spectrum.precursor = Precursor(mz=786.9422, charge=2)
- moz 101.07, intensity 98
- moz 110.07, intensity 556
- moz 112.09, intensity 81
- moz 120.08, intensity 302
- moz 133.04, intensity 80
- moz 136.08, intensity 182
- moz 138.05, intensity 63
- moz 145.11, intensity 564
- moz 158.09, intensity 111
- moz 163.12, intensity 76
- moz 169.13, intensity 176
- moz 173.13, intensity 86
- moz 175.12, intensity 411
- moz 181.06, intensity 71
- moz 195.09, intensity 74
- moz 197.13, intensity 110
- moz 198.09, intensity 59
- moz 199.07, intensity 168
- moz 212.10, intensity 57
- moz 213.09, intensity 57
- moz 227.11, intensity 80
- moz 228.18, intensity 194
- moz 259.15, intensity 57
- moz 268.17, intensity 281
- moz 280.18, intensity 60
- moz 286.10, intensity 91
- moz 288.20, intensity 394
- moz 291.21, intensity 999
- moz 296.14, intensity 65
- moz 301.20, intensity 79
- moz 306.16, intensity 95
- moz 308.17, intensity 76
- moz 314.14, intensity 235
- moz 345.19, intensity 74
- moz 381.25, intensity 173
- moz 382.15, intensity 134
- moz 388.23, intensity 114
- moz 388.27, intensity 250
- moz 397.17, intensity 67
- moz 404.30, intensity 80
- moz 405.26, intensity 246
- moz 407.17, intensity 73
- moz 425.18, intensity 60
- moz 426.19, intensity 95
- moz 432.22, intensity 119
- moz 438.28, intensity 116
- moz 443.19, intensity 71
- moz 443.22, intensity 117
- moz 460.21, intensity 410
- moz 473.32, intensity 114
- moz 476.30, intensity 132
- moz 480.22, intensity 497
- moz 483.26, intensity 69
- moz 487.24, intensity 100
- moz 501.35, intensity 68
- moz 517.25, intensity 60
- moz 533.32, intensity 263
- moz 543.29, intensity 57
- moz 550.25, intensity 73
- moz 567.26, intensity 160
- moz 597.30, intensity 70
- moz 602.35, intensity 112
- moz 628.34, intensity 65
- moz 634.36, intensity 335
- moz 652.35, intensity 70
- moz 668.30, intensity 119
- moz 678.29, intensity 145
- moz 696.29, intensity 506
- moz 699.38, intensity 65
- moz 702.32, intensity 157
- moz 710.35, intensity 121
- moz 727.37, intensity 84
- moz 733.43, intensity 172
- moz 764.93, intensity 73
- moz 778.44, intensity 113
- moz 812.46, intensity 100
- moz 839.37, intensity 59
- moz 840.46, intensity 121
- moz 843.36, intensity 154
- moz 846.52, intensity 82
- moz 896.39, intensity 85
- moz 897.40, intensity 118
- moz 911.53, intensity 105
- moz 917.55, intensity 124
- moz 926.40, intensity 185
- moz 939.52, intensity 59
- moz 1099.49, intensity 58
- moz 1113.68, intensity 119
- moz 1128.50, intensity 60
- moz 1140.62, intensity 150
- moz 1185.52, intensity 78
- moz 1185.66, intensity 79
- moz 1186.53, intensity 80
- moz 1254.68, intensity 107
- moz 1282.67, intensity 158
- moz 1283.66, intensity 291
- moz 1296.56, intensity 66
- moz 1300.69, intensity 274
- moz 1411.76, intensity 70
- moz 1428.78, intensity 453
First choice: [+42.0106]-SSSRPVALVTGANK[+144.1021] (99%)
Mass error: -3.5 ppm
Bond coverage: 9 of 13
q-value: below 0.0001
Protein's organism: Mus musculus
Neutral mass: 1571.870 Da
Order not fixed by the main ion series: S1-R4, P5-V6
Fragment annotation:
y1 291.21
whole tag 145.11
b4 460.21
y5 634.36
int. PVA 268.17
y4 533.32
y2 405.26
int. PVAL 381.25
y6 733.43
b2-H2O 199.07
b13 1282.67
y3 476.30
y8 917.55
b7-NH3 710.35
b8 840.46
a4 432.22
y10 1113.68
y2-NH3 388.23
a13 1254.68
a9 911.53
a8 812.46
b3-H2O 286.10
b7 727.37
y7 846.52
imm. R-NH3 112.09
b4-NH3 443.19
a7 699.38
b9 939.52

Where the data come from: Biological source: Mus musculus. Recorded for this sample: material: sperm; itraq mix: Cmtm4 knockout and wild type. Digestion was done with trypsin. The instrument used was Q Exactive.